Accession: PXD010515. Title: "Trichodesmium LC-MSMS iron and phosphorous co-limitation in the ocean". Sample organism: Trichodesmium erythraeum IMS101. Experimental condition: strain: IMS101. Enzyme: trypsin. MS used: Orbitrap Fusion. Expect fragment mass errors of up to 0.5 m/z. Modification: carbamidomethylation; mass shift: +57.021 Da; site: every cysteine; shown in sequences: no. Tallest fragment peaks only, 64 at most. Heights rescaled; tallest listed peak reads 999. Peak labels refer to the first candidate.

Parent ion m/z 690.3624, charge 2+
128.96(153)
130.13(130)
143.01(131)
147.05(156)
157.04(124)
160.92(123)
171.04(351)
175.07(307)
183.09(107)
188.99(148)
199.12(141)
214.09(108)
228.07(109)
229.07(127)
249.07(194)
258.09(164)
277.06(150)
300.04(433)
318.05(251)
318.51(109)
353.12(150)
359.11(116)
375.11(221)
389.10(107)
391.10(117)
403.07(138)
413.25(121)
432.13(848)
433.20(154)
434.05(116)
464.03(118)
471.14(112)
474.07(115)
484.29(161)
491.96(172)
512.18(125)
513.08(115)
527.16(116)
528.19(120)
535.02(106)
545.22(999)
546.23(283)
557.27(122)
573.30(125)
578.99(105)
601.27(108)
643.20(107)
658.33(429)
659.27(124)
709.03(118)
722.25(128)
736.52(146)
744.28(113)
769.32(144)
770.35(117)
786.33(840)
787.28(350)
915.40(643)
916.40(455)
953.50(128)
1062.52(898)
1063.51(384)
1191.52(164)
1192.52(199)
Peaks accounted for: 157.04 = y1-H2O | 160.92 = a2 | 171.04 = b2-H2O | 175.07 = y1 | 188.99 = b2 | 300.04 = b3-H2O | 318.05 = b3 | 375.11 = y3 | 432.13 = y4 | 433.20 = y4 iso1 | 528.19 = y5-NH3 | 545.22 = y5 | 546.23 = y5 iso1 | 658.33 = y6 | 659.27 = y6 iso1 | 722.25 = b6 | 769.32 = y7-NH3 | 786.33 = y7 | 787.28 = y7 iso1 | 915.40 = y8 | 916.40 = y8 iso1 | 1062.52 = y9 | 1063.51 = y9 iso1 | 1191.52 = y10
Best candidate: STEFEQILGTVR
Match probability: 99%
Other candidates: none in contention
Modified residues: none; Elemental formula: C60H98N16O21; Theoretical neutral mass: 1378.7092 Da; Mass error: +0.7 ppm; Bond coverage: 9 of 11; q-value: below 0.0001; Observed mass: 1378.710 Da